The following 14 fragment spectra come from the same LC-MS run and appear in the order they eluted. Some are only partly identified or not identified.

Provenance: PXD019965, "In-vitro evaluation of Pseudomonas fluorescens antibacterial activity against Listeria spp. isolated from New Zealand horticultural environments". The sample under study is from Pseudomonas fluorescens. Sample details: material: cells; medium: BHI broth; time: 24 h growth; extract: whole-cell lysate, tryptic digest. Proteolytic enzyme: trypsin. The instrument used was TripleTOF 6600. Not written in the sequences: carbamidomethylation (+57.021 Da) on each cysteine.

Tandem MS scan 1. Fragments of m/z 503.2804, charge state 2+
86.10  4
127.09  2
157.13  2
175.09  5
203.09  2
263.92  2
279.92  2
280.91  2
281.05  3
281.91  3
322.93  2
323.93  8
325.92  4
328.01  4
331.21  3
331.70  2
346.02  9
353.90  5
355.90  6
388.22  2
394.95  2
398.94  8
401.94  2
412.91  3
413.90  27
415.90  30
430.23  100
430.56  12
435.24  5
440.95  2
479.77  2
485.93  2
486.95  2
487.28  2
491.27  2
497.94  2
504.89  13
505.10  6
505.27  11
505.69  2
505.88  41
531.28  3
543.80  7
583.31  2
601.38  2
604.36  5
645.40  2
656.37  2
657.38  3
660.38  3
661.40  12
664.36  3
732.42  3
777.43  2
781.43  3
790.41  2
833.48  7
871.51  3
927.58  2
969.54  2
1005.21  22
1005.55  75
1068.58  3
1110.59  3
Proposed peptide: ATTQLSSIGK (confidence 0.90)
Modifications: none; Error: -4.0 ppm
Peak labels:
precursor	1005.55
y8	833.48
y6	604.36
immonium L/I	86.10
y7	732.42
y5	491.27

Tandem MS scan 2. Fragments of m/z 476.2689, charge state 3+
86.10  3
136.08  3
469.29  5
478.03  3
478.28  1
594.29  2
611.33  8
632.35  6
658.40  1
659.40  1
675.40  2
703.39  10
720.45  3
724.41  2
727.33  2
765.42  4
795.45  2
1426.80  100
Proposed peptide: RQLAYAINNVHK (confidence 0.90)
Modifications: none; Error: +0.6 ppm
Peak labels:
precursor	1426.80
b6	703.39
y5	611.33
b5	632.35
b4	469.29
immonium Y	136.08
immonium L/I	86.10
y6	724.41
y7	795.45
a6	675.40
y5-NH3	594.29

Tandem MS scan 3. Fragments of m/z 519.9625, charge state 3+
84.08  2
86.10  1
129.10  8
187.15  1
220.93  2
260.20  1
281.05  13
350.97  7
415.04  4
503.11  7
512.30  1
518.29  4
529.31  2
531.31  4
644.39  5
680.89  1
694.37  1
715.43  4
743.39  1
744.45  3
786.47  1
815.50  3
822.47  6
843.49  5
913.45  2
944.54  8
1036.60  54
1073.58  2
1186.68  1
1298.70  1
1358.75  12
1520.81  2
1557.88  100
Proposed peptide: AKATLEEAGAKVELK (confidence 0.90)
Modifications: none; Error: -7.5 ppm
Peak labels:
precursor	1557.88
y13	1358.75
y1-H2O	129.10
y9	944.54
y7	744.45
y8	815.50
y10	1073.58
immonium K-NH3	84.08
immonium L/I	86.10
b13	1298.70
y11	1186.68
b7	743.39

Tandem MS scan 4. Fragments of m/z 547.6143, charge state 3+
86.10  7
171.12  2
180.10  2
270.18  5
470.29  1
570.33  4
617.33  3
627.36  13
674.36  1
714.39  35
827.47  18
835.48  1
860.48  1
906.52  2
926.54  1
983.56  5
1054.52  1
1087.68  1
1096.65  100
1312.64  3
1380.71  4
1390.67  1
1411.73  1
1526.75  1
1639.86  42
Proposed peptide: LM(ox)VVQGGWHGLGNTR (confidence 0.60)
Peak labels:
immonium L/I	86.10
y13	1380.71
y6	617.33
y10	1054.52

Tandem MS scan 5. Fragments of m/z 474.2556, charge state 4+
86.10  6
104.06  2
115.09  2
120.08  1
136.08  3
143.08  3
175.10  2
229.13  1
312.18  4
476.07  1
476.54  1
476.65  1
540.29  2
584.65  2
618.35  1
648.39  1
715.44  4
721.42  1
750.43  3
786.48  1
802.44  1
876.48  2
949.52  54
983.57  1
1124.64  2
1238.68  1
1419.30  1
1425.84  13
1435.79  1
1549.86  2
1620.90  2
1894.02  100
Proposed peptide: AAMANSLETRVPLLDHR (confidence 0.90)
Modifications: none; Error: +2.2 ppm
Peak labels:
precursor	1894.02
immonium L/I	86.10
y2	312.18
y6	750.43
b2	143.08
y13	1549.86
y14	1620.90
y15 3+	584.65
y15 2+	876.48
a2	115.09
y4	540.29
immonium M	104.06
y10 2+	618.35
y12	1435.79
y14-NH3 2+	802.44

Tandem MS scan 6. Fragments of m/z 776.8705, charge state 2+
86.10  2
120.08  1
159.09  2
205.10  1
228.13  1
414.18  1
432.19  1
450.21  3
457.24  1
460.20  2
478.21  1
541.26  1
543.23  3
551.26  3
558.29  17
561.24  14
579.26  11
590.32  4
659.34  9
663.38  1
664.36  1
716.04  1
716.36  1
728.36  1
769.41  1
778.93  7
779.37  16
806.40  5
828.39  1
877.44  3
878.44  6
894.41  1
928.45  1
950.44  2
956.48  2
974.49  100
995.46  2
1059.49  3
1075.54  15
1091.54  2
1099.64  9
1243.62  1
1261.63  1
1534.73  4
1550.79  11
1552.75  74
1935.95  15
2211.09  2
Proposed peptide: FGSWTPAFTPENAK (confidence 0.99)
Modifications: none; Error: -6.0 ppm
Peak labels:
y9	974.49
precursor	1552.75
y5	558.29
y10	1075.54
b5-H2O	561.24
b5	579.26
y6	659.34
y7	806.40
a4	450.21
y8	877.44
y9-H2O	956.48
immonium W	159.09
b9	995.46
b4-H2O	460.20
GSWT internal	432.19
b4	478.21
immonium F	120.08
b8	894.41
y11	1261.63
y11-H2O	1243.62
b2	205.10
y5-NH3	541.26

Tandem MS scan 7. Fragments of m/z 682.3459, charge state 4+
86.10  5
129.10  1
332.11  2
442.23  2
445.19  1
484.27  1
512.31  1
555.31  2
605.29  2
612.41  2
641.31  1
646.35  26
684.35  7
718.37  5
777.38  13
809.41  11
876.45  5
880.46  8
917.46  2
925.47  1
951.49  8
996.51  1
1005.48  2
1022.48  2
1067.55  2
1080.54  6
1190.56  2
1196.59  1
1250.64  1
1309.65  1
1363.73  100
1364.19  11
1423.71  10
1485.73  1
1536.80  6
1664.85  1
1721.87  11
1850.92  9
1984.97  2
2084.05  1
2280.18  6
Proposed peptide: LGKDFSEVEGQINLEAAHEQELAAK (confidence 0.90)
Modifications: none; Error: -0.5 ppm
Peak labels:
b7	777.38
y16	1721.87
y13	1423.71
y17	1850.92
y14	1536.80
b8	876.45
immonium L/I	86.10
b11	1190.56
y10	1067.55
b9	1005.48
y17-NH3 2+	917.46
QELA internal	442.23
y15	1664.85
y9	996.51
y1-H2O	129.10
y11	1196.59
y8	925.47
SEVE internal	445.19

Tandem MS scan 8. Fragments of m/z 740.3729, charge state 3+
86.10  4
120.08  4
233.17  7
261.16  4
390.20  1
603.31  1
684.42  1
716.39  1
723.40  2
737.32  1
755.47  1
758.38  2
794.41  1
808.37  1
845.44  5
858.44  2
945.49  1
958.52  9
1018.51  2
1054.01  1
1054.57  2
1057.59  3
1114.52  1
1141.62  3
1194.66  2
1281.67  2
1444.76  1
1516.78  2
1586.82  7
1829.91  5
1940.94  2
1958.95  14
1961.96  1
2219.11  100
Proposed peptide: LFENEAAYSHVIELNVDGAK (confidence 0.99)
Modifications: none; Error: +2.8 ppm
Peak labels:
y18	1958.95
y9	958.52
a2	233.17
y15	1586.82
b16	1829.91
y8	845.44
b2	261.16
immonium F	120.08
immonium L/I	86.10
y10	1057.59
y14 2+	758.38
y18-H2O	1940.94
y11	1194.66
y12	1281.67
y16 2+	858.44
y7	716.39
y6	603.31
y13	1444.76
b3	390.20

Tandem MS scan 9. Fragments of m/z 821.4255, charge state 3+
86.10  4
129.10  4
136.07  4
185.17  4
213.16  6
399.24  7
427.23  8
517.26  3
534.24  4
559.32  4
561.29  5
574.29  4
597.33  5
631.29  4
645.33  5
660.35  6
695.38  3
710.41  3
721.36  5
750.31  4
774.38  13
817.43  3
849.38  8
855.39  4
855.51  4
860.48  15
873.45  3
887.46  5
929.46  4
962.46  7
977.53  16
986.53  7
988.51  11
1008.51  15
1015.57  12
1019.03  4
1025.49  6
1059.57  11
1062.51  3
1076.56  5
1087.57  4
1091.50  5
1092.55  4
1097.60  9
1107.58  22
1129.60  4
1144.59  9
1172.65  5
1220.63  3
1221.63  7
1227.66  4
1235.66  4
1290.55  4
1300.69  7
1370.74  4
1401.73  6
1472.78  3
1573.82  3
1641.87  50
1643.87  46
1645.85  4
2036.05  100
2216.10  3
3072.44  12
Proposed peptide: AGGAGIPAFFTATGVGTPVAEGKETR (confidence 0.90)
Modifications: none; Error: -2.2 ppm
Peak labels:
y20	2036.05
y11	1144.59
b6	427.23
y13	1300.69
a6	399.24
y9	986.53
y14	1401.73
immonium L/I	86.10
y10	1087.57
b18	1573.82
y15	1472.78

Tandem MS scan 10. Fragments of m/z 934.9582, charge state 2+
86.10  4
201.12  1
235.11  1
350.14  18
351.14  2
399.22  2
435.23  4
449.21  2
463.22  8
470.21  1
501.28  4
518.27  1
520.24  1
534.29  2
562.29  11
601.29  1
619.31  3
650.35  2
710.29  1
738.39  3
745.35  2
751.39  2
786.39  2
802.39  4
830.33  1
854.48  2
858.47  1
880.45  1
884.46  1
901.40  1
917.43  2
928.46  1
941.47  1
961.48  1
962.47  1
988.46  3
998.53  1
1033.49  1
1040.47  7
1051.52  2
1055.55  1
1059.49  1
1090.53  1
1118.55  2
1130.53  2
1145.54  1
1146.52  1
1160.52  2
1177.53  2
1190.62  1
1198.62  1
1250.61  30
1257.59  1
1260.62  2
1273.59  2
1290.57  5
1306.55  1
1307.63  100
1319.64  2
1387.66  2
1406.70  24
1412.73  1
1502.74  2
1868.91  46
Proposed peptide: AYDIVGPICETGDFLAK (confidence 0.99)
Modifications: only the fixed ones; Error: -0.4 ppm
Peak labels:
y12	1307.63
precursor	1868.91
y11	1250.61
y13	1406.70
b3	350.14
b5	562.29
b4	463.22
y9	1040.47
immonium L/I	86.10
b6	619.31
a5	534.29
y7	751.39
y6	650.35
y14-NH3	1502.74
y8	880.45
b2	235.11
y2-NH3	201.12

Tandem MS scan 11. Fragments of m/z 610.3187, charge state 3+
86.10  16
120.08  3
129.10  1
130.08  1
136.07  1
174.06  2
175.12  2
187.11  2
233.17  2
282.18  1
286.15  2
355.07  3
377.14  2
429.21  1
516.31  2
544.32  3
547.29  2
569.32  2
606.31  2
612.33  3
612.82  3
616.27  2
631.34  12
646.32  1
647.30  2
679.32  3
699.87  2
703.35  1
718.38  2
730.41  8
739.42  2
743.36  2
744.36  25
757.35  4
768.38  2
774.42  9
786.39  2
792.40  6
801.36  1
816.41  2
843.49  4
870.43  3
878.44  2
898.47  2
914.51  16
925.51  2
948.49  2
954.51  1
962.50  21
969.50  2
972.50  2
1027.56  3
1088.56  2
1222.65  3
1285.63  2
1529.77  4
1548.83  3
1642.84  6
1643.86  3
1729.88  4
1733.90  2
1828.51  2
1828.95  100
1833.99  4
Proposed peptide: VSIMLEELGLPYEAHK (confidence 0.99)
Modifications: none; Error: -5.4 ppm
Peak labels:
precursor	1828.95
y6	744.36
immonium L/I	86.10
y14	1642.84
y13	1529.77
y15	1729.88
y9	1027.56
b5	544.32
y11	1285.63
b2	187.11
b9	972.50
y12 2+	699.87
b3-H2O	282.18
b9-H2O	954.51
immonium Y	136.07
y1-H2O	129.10

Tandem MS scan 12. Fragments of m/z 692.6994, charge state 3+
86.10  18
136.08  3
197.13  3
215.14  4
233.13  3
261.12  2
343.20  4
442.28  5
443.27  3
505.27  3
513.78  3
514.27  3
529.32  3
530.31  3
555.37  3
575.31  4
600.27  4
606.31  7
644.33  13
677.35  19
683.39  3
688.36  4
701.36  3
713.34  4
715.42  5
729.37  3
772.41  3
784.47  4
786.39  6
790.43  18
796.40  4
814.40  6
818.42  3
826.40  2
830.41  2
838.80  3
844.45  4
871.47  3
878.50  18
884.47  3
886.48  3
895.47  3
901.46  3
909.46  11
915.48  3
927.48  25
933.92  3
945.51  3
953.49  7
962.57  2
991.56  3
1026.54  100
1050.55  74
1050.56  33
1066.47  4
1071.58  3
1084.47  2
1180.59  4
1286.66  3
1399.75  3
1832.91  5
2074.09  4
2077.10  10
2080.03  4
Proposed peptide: AMLM(ox)HLTLVPYIATAGETK (confidence 0.60); else AM(ox)LMHLTLVPYIATAGETK (confidence 0.35)
Peak labels, assuming the first:
b9	1026.54
y10	1050.55
b8	927.48
y7	677.35
y8	790.43
immonium L/I	86.10
b8-H2O	909.46
y6	606.31
y9	953.49
b7	814.40
LT internal	215.14
y11 2+	575.31
b7-H2O	796.40
b6	713.34
b5	600.27
b9 2+	513.78
b11	1286.66
y8-H2O	772.41
b12	1399.75
y5	505.27
immonium Y	136.08

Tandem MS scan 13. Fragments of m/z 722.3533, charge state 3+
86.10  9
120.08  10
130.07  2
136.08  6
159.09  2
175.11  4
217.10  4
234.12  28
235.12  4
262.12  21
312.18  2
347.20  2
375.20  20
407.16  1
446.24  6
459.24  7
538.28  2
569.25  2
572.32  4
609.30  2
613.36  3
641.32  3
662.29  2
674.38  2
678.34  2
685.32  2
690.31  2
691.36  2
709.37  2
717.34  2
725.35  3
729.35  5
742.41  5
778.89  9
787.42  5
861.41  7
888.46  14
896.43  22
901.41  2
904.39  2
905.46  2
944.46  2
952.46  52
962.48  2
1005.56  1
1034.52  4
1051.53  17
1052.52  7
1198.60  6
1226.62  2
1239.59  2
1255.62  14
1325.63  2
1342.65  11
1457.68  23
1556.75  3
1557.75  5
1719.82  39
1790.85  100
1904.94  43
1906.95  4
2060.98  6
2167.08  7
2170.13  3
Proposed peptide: NFLAYVDSGFYTNTIFHR (confidence 0.99)
Modifications: none; Error: +0.1 ppm
Peak labels:
y15	1790.85
y16 2+	952.46
y14	1719.82
a2	234.12
y12	1457.68
b2	262.12
b3	375.20
y8	1051.53
y7	888.46
y10	1255.62
y11	1342.65
immonium F	120.08
y13 2+	778.89
immonium L/I	86.10
y3	459.24
y9	1198.60
immonium Y	136.08
b4	446.24
y6	787.42
y12 2+	729.35
y13 isotope	1557.75
y4	572.32
y8-NH3	1034.52
y13	1556.75
b5	609.30
b6-NH3	691.36
y2	312.18
a3	347.20
y11-NH3	1325.63
DSGF internal	407.16

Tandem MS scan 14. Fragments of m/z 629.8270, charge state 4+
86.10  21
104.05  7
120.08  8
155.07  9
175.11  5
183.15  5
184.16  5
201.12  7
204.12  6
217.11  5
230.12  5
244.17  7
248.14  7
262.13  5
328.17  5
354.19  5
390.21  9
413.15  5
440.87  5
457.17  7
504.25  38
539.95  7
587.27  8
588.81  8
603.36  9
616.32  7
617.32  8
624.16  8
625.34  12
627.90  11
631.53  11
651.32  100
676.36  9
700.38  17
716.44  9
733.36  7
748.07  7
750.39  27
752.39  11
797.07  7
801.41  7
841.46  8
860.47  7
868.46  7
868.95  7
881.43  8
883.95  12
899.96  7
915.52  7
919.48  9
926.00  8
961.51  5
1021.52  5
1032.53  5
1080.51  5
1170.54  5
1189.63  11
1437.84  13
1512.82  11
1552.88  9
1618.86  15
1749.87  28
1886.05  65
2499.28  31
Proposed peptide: QFTDLLEHLRPGDLMVFNNTR (confidence 0.90)
Modifications: none; Error: +5.8 ppm
Peak labels:
y5	651.32
y4	504.25
b15-NH3	1749.87
y6	750.39
immonium L/I	86.10
b15 2+	883.95
y3	390.21
y7	881.43
immonium F	120.08
immonium M	104.05
a2	248.14
y15 2+	899.96
y6-NH3	733.36